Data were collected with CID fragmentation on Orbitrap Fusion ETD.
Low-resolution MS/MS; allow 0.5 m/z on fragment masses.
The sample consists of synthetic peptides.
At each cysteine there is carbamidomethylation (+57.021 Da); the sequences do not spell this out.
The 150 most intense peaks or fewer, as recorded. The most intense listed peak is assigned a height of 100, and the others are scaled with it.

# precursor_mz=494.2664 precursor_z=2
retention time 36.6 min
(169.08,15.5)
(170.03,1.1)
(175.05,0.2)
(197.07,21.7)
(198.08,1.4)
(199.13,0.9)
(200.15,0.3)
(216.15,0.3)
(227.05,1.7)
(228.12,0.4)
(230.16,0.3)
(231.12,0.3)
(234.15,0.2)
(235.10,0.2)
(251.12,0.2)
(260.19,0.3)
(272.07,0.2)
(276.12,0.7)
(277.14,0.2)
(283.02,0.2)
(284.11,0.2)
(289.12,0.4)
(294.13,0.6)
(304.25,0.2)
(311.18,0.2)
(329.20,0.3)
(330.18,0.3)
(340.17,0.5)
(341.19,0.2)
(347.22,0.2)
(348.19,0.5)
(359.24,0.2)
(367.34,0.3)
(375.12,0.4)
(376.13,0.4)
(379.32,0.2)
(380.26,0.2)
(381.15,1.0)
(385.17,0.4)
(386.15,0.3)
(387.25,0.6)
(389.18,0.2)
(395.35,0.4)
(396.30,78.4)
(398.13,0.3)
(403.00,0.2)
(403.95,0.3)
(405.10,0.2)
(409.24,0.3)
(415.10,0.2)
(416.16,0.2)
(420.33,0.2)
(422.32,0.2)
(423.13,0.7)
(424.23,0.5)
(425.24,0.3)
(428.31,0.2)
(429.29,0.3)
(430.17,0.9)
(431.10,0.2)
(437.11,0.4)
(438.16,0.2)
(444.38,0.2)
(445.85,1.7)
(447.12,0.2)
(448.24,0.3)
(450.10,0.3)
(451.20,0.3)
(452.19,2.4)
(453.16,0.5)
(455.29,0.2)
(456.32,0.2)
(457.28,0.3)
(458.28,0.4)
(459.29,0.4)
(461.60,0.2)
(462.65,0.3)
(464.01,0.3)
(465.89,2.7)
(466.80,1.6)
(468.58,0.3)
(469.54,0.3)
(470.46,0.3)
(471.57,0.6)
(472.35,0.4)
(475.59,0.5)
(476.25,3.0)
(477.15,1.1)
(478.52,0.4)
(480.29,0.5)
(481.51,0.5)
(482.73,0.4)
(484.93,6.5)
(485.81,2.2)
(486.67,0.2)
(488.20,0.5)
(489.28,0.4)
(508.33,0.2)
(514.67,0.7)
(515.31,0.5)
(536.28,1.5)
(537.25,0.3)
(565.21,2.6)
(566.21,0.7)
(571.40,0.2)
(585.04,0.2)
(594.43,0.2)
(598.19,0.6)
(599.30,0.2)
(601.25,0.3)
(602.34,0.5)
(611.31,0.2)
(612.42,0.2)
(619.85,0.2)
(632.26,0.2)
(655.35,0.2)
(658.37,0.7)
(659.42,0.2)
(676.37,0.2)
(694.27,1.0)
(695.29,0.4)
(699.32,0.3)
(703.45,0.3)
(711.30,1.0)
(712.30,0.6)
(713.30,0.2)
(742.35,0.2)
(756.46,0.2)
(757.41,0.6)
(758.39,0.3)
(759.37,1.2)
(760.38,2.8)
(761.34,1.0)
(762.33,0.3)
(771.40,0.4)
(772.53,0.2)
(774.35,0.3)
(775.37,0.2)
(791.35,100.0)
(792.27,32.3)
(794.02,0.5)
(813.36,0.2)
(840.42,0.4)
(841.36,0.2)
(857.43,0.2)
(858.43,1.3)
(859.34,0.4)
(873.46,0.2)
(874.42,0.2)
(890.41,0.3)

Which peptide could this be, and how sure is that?
PVPELYNR (98%)

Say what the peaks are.
ion	m/z
a2	169.08
b2	197.07
y6 2+	396.30
y3	452.19
y3 13C	453.16
y4	565.21
y4 13C	566.21
y6	791.35
y6 13C	792.27

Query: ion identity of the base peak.
m/z: 791.35 | Ion: y6 | Description: the last 6 residues (PELYNR), charge 1+

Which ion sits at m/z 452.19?
Peak m/z 452.19 -> y3: the last 3 residues (YNR), charge 1+.